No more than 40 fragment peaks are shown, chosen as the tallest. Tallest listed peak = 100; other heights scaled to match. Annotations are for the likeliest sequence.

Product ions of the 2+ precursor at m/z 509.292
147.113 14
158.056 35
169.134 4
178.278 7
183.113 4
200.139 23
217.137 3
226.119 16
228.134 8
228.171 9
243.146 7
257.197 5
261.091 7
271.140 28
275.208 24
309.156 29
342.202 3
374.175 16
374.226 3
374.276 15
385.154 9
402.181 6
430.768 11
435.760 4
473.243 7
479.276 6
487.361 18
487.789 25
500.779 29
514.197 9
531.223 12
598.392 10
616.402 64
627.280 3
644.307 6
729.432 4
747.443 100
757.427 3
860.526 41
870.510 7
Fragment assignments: {"y6": 747.443, "y5": 616.402, "y7": 860.526, "b1": 158.056, "p-NH3 2+": 500.779, "b2": 271.140, "y2": 275.208, "y4": 487.361, "int(LME)": 374.175, "y3": 374.276, "y1": 147.113, "b4": 531.223, "y7 2+": 430.768, "y5-H2O": 598.392, "b4-NH3": 514.197, "int(VK)": 228.171, "b3-NH3": 385.154, "a2": 243.146, "int(ME)": 261.091, "int(MEIV)": 473.243, "b3": 402.181, "b5": 644.307, "y2-H2O": 257.197, "y6-H2O": 729.432, "b5-NH3": 627.280, "int(EIV)": 342.202, "y6 2+": 374.226}
Candidate: [+43.0058]-NLMEIVKK (85%)
Monoisotopic mass: 1016.5689 Da
Share of listed intensity explained: 78%
Bond coverage: 7 of 7
Neutral mass: 1016.569 Da
Order not shown by the fragments: none

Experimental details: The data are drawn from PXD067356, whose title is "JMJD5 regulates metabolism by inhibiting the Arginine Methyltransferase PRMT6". The study covers Homo sapiens and Mus musculus. Recorded for this sample: genotype: JMJD5 wild type. Digested with trypsin. These are HCD spectra acquired on Orbitrap Fusion Lumos.